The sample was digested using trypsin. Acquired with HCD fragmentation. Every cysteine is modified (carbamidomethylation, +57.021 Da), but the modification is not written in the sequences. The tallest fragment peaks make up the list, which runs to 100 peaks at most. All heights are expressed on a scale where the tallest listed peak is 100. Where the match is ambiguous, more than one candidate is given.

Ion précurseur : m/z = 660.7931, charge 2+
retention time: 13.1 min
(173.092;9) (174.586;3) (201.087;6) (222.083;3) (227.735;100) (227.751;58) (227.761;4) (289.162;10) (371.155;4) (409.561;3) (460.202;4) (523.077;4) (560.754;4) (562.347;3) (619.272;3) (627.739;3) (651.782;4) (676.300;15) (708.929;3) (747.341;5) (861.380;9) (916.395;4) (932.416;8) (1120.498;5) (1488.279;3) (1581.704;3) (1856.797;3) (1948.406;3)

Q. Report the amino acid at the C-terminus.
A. R, that is, arginine.

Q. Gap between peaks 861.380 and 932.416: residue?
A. The residue matching the gap of 71.036 is alanine (A), residue mass 71.037.

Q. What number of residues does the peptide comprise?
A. Residues: 13.

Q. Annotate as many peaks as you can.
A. {"289.162": "y2", "676.300": "y6", "747.341": "y7", "861.380": "y8", "932.416": "y9", "1120.498": "y11", "560.754": "y11++", "201.087": "b2", "460.202": "b5", "371.155": "b4-H2O", "173.092": "a2", "651.782": "p-H2O++"}

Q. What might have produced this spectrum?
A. AESTANAGQSDNR [very strong, 99%]

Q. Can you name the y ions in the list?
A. y2, y6, y7, y8, y9 and y11.

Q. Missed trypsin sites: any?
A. Zero.